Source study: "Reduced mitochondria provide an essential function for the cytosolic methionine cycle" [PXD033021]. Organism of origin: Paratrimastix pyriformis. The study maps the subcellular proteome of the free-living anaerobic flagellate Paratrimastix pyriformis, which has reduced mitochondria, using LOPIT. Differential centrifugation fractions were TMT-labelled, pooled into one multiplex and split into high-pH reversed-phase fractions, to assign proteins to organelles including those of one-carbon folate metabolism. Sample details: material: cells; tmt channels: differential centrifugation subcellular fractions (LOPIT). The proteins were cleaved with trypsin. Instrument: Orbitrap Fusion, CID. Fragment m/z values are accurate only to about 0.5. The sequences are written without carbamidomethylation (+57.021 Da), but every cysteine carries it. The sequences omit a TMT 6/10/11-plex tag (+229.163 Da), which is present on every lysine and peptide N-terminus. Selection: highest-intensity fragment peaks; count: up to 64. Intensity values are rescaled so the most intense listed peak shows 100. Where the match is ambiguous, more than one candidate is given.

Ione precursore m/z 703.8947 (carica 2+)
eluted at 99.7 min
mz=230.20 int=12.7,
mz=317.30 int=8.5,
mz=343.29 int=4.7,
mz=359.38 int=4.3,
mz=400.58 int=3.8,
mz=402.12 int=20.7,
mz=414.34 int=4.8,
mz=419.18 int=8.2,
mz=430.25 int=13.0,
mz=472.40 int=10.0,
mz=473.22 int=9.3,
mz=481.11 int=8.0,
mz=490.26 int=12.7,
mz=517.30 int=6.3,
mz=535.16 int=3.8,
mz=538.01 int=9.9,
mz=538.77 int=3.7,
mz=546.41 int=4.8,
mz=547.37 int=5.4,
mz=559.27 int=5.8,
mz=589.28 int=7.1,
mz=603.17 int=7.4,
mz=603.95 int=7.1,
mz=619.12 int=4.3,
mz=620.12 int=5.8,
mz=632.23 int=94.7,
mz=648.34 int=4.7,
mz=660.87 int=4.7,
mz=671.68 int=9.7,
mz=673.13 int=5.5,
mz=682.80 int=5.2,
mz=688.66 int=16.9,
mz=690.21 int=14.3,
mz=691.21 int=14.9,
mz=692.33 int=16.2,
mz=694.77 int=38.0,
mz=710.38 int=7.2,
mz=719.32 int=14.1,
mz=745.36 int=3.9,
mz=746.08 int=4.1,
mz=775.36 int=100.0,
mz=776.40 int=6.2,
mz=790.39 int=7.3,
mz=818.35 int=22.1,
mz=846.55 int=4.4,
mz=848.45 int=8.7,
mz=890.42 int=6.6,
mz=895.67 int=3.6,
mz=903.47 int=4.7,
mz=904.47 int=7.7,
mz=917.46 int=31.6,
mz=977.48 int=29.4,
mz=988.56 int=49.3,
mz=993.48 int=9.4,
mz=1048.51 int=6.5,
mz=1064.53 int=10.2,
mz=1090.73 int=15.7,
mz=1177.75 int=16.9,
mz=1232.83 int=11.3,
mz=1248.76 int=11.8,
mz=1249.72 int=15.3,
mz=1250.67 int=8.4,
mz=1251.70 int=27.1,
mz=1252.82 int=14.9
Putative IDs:
1. LAFSAEEAIAR, probability 99%
Formula: C60[13C]4H104N15[15N]O19
Theoretical neutral mass: 1405.7768 Da
From protein: Pyruvate, phosphate dikinase (PPDK, A0SNX6)
Precursor neutral mass: 1405.775 Da
Fragment annotation:
ion	m/z
y3	359.38
y4	430.25
y5	559.27
y8	846.55
y9	993.48
y10	1064.53
b1	343.29
b2	414.34
b4	648.34
b5	719.32
b6	848.45
b7	977.48
b8	1048.51
b10	1232.83
parent-H2O(2+)	694.77